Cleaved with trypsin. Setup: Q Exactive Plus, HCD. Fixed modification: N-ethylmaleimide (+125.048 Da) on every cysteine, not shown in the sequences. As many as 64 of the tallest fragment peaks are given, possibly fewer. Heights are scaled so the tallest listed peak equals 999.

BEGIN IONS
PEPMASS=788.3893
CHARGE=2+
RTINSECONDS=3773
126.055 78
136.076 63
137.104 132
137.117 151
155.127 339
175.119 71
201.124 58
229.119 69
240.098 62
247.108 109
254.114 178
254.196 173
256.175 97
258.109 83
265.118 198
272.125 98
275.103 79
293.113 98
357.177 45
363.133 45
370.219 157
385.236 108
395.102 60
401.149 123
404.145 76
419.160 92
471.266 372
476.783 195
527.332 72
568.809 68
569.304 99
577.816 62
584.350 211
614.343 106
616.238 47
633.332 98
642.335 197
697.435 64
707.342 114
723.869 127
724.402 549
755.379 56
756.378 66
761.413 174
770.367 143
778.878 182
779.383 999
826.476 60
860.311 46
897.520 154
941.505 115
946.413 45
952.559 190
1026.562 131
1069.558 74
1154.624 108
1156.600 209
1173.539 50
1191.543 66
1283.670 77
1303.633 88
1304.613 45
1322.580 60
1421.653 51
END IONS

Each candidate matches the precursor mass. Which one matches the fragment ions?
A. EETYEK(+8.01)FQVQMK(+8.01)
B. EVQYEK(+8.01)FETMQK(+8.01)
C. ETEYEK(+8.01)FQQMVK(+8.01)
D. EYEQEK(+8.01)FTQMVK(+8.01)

D
Ion types: b and y; matched: 3 for A, 5 for B, 7 for C and 16 for D.

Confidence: almost certain
Identified fragments: prec-18^2 = 779.38 | y1 = 155.13 | a2 = 265.12 | y10^2 = 642.34 | y6 = 761.41 | y2 = 254.20 | y7 = 897.52 | y1-18 = 137.12 | y8 = 1026.56 | y11^2 = 723.87 | y3 = 385.24 | y9 = 1154.62 | y5 = 614.34 | y9-17^2 = 569.30 | y10-18^2 = 633.33 | b2 = 293.11 | int. EQ = 258.11 | b2-18 = 275.10 | y10 = 1283.67 | b3-18 = 404.15 | y9-18^2 = 568.81 | b9 = 1191.54 | immonium Y = 136.08 | int. EQ-18 = 240.10 | y9^2 = 577.82 | b10 = 1322.58 | b11 = 1421.65 | b9-18 = 1173.54